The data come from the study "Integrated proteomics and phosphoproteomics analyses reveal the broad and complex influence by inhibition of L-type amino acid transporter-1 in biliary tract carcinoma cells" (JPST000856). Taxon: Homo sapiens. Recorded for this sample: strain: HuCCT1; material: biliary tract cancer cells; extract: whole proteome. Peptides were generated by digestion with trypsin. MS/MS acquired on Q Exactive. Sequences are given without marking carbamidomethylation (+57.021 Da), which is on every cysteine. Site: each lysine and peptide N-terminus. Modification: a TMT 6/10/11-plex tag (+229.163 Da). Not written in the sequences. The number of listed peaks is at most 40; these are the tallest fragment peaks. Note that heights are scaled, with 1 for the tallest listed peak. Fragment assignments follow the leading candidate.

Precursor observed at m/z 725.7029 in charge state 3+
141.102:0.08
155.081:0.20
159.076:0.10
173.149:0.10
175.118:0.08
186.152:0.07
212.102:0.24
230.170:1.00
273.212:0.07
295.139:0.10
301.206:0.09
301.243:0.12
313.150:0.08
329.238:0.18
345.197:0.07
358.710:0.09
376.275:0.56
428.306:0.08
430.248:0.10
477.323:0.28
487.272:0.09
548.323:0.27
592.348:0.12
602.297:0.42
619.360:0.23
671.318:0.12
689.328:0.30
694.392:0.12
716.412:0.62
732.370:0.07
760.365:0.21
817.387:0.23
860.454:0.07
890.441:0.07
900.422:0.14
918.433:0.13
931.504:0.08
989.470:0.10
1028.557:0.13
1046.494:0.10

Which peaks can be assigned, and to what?
ion	m/z
cleaved tag	230.170
y5	716.412
y1	376.275
b4	602.297
b5	689.328
y3	548.323
internal PGG	212.102
b7	817.387
y4	619.360
b6	760.365
internal PG	155.081
b8-H2O	900.422
b8	918.433
y9	1028.557
b5-H2O	671.318
b2	430.248
internal SA	159.076
b9	989.470
b10	1046.494
y5++	358.710
b1	301.206
b3	487.272
internal GTPG	313.150
y8	931.504
a1	273.212
a8	890.441
a6	732.370

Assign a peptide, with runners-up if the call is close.
AEGDSAGTAGTPGGTPAGDK - 99%